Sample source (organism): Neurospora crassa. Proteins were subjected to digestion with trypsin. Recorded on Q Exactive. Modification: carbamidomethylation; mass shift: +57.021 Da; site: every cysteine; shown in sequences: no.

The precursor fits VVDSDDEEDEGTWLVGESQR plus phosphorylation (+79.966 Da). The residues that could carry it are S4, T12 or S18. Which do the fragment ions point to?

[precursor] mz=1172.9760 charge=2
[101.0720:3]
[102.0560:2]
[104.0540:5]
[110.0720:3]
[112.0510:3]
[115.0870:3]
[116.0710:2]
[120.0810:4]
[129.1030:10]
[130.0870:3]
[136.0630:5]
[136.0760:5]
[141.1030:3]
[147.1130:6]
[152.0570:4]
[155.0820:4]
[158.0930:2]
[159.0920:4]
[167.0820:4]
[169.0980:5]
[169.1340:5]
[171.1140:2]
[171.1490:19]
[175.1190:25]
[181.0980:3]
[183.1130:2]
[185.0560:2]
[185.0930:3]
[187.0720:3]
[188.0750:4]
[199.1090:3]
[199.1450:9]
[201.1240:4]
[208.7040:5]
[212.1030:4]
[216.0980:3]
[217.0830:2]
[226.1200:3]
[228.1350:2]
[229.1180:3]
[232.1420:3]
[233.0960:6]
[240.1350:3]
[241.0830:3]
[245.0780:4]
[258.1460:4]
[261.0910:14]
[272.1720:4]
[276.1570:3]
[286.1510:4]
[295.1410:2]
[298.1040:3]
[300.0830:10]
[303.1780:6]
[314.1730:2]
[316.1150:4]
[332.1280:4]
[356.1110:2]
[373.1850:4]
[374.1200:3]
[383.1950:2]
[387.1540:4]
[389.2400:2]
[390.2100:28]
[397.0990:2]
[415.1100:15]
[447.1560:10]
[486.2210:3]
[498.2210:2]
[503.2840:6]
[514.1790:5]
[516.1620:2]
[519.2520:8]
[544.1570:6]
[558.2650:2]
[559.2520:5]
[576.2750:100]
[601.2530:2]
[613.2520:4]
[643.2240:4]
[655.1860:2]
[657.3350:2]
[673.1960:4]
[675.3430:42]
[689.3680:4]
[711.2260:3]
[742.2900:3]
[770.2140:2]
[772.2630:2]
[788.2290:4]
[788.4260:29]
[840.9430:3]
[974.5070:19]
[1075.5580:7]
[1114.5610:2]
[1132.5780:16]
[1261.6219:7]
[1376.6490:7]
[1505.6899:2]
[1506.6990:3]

y(9)+ at 1075.5580, y(10)+ at 1132.5780 and y(12)+ at 1376.6490 can be matched with the modification on S4, but not with it on T12. The modification must be on S4, not on S18, to fit y(5)+ at 576.2750, y(6)+ at 675.3430 and y(7)+ at 788.4260. The location is S4: VVDS(ph)DDEEDEGTWLVGESQR.

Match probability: 0.99
Peak assignments:
imm(Q): 101.0720
imm(E): 102.0560
y(1)-NH3+: 158.0930
imm(W): 159.0920
a(2)+: 171.1490
y(1)+: 175.1190
int. EG: 187.0720
b(2)+: 199.1450
int. SQ: 216.0980
int. ES: 217.0830
int. DE: 245.0780
y(2)-NH3+: 286.1510
y(2)+: 303.1780
b(3)+: 314.1730
int. DEE-H2O: 356.1110
y(3)-NH3+: 373.1850
int. DEE: 374.1200
b(4)-H3PO4+: 383.1950
y(3)+: 390.2100
b(5)-H3PO4+: 498.2210
y(4)+: 519.2520
y(5)-H2O+: 558.2650
y(5)-NH3+: 559.2520
y(5)+: 576.2750
b(6)-H3PO4+: 613.2520
y(6)-H2O+: 657.3350
y(6)+: 675.3430
b(6)+: 711.2260
b(7)-H3PO4+: 742.2900
y(7)+: 788.4260
y(8)+: 974.5070
y(9)+: 1075.5580
y(10)-H2O+: 1114.5610
y(10)+: 1132.5780
y(11)+: 1261.6219
y(12)+: 1376.6490
y(13)+: 1505.6899
y(13)+ isotope: 1506.6990